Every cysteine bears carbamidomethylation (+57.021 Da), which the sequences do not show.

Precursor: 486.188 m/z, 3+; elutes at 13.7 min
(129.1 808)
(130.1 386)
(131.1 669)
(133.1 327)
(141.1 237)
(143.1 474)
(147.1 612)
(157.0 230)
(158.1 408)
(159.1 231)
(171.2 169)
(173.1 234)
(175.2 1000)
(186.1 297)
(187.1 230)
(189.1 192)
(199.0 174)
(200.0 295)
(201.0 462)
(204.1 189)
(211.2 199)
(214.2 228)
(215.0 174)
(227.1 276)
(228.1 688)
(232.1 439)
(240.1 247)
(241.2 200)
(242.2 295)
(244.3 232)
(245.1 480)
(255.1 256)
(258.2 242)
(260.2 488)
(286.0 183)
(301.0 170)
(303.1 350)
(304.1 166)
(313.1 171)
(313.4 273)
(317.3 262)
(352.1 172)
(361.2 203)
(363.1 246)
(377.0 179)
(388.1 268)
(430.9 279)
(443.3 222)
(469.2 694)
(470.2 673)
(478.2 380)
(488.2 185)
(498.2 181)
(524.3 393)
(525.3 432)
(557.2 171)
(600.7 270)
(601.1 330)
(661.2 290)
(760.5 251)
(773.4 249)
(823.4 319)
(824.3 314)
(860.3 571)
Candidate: ASTSCECHYEGR, very high, 99%
Elemental formula: C56H85N19O23S2
Theoretical neutral mass: 1455.5507 Da
Protein match: peptidylprolyl isomerase (AB1Y20_022100, A0AB34JHT7)
Location: 61-72
Taxon: Prymnesium parvum
Precursor neutral mass: 1455.542 Da
Identified fragments:
(129.1 808) none
(130.1 386) none
(131.1 669) a2
(133.1 327) none
(141.1 237) b2-H2O
(143.1 474) none
(147.1 612) none
(157.0 230) none
(158.1 408) none
(159.1 231) none
(171.2 169) none
(173.1 234) none
(175.2 1000) y1
(186.1 297) none
(187.1 230) none
(189.1 192) none
(199.0 174) none
(200.0 295) none
(201.0 462) none
(204.1 189) none
(211.2 199) none
(214.2 228) y2-H2O
(215.0 174) none
(227.1 276) none
(228.1 688) none
(232.1 439) y2
(240.1 247) none
(241.2 200) none
(242.2 295) none
(244.3 232) none
(245.1 480) none
(255.1 256) none
(258.2 242) none
(260.2 488) b3
(286.0 183) none
(301.0 170) none
(303.1 350) none
(304.1 166) none
(313.1 171) none
(313.4 273) none
(317.3 262) none
(352.1 172) none
(361.2 203) y3
(363.1 246) none
(377.0 179) none
(388.1 268) none
(430.9 279) none
(443.3 222) none
(469.2 694) none
(470.2 673) none
(478.2 380) none
(488.2 185) none
(498.2 181) none
(524.3 393) y4
(525.3 432) none
(557.2 171) none
(600.7 270) none
(601.1 330) none
(661.2 290) y5
(760.5 251) none
(773.4 249) none
(823.4 319) none
(824.3 314) none
(860.3 571) none

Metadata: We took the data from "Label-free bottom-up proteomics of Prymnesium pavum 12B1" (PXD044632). The biological source of the sample is Prymnesium parvum. Recorded for this sample: strain: 12B1; material: lyophilized cell pellet; extract: tryptic peptides (urea/SDS lysate). Cleaved with trypsin. These are HCD spectra acquired on Orbitrap Fusion. The fragment scans are low resolution (about ±0.5 m/z).